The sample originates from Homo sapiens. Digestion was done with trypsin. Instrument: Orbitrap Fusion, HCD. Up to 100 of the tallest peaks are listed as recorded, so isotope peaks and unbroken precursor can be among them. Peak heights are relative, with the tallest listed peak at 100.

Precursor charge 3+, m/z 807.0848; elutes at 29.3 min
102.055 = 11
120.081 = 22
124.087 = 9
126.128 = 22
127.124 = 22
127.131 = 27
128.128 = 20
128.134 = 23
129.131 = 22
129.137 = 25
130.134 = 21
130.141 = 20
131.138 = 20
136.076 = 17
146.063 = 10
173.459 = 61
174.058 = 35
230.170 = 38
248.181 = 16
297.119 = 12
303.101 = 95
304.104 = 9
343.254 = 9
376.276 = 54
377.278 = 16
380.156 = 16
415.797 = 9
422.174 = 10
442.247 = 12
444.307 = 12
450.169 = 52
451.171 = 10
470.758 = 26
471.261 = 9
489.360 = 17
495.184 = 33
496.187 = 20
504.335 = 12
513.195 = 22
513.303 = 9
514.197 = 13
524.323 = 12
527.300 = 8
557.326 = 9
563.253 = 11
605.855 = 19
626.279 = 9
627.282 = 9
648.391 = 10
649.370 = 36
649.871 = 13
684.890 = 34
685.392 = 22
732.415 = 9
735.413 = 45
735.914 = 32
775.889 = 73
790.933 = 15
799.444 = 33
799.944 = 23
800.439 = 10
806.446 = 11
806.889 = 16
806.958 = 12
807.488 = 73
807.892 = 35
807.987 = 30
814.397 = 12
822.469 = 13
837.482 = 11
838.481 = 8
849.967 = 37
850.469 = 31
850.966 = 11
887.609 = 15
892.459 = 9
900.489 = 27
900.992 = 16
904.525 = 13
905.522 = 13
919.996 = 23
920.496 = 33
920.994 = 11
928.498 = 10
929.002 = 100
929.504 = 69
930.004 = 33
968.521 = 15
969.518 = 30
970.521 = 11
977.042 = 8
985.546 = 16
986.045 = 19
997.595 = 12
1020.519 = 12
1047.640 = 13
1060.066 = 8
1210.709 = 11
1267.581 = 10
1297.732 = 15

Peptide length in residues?
17 residues.

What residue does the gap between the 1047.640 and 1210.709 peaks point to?
The observed gap, 163.069, agrees with the residue mass of tyrosine (Y), 163.063.

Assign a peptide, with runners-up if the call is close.
1. (ac)-MEFLGTTQTASYC(cam)GPK(tmt)K(tmt)	0.99

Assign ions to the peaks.
376.276 y(1), 415.797 y(3)^2, 887.609 y(4), 444.307 y(4)^2, 1047.640 y(5), 524.323 y(5)^2, 1210.709 y(6), 605.855 y(6)^2, 1297.732 y(7), 649.370 y(7)^2, 684.890 y(8)^2, 735.413 y(9)^2, 799.444 y(10)^2, 849.967 y(11)^2, 900.489 y(12)^2, 929.002 y(13)^2, 985.546 y(14)^2, 174.058 b(1), 303.101 b(2), 450.169 b(3), 563.253 b(4), 790.933 y(10)-NH3^2, 919.996 y(13)-H2O^2, 920.496 y(13)-NH3^2, 146.063 a(1), 422.174 a(3), 102.055 E immonium, 120.081 F immonium, 136.076 Y immonium, 230.170 whole tag, 126.128 tag reporter, 127.124 tag reporter, 127.131 tag reporter, 128.128 tag reporter, 128.134 tag reporter, 129.131 tag reporter, 129.137 tag reporter, 130.134 tag reporter, 130.141 tag reporter, 131.138 tag reporter, 304.104 b(2) 13C, 377.278 y(1) 13C, 451.171 b(3) 13C, 649.871 y(7)^2 13C, 685.392 y(8)^2 13C, 735.914 y(9)^2 13C, 799.944 y(10)^2 13C, 800.439 y(10)^2 13C2, 850.469 y(11)^2 13C, 850.966 y(11)^2 13C2, 900.992 y(12)^2 13C, 920.994 y(13)-NH3^2 13C, 929.504 y(13)^2 13C, 930.004 y(13)^2 13C2, 986.045 y(14)^2 13C
Looks chimeric with: (tmt)-FTAVEDQYYC(cam)VDC(cam)YK(tmt) [z=3] - 648.391 b(4), 814.397 y(4), 892.459 b(6), 1020.519 b(7)